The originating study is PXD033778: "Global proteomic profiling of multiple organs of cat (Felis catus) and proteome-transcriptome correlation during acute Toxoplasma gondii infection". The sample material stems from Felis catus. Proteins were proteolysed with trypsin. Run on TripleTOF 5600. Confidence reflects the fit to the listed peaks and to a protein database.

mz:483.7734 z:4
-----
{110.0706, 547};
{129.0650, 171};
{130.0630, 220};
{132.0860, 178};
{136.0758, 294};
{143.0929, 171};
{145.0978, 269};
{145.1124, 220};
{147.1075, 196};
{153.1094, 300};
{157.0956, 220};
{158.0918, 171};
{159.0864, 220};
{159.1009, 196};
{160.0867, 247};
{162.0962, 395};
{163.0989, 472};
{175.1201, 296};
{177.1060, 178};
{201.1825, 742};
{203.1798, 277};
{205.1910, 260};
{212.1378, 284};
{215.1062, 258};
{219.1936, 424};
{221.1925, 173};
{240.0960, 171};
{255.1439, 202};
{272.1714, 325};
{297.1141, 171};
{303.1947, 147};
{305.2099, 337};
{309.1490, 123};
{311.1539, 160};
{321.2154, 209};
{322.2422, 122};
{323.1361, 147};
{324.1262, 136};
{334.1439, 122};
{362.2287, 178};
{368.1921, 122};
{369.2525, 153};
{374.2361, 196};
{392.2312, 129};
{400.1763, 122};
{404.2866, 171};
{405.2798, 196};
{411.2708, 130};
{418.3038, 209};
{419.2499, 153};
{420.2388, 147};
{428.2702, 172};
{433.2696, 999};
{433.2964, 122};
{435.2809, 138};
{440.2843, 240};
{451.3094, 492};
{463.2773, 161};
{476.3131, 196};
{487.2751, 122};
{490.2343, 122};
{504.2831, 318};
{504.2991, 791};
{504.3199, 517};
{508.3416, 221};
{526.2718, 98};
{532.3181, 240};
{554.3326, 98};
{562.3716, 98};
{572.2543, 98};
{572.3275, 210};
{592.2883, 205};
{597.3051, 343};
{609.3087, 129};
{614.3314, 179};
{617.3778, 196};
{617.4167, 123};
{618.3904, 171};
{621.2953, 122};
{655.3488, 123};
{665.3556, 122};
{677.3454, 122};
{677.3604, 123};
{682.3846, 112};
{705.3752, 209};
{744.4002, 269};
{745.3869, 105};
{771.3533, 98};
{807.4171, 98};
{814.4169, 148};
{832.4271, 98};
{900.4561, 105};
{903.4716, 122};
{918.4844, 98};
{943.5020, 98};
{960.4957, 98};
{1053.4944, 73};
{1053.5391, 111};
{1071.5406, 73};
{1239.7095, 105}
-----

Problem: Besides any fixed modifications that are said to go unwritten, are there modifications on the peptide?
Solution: Yes; an iTRAQ 8-plex tag on the N-terminus.

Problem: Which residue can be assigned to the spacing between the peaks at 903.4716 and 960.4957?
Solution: Subtraction gives 57.0241, which matches the residue mass of glycine (G) (57.0215).

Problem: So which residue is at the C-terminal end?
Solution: Arginine, i.e. R.

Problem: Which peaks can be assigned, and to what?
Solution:
  175.12 y1 +R
  272.17 y2 +P
  428.27 y3 +R
  614.33 y5 +AD
  832.43 y7 +AF
  903.47 y8 +A
  960.50 y9 +G
  433.27 b1 +(+304.21)-Q
  504.30 b2 +A
  617.38 b3 +L
  158.09 y1-NH3
  255.14 y2-NH3
  526.27 y4-NH3
  597.31 y5-NH3
  814.42 y7-H2O
  1071.54 y10-NH3
  487.28 b2-NH3
  405.28 a1
  476.31 a2
  490.23 FADR internal
  305.21 whole tag

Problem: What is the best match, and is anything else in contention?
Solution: (+304.21)-QALVQQGAAFADRPR
Chance of being right: 99%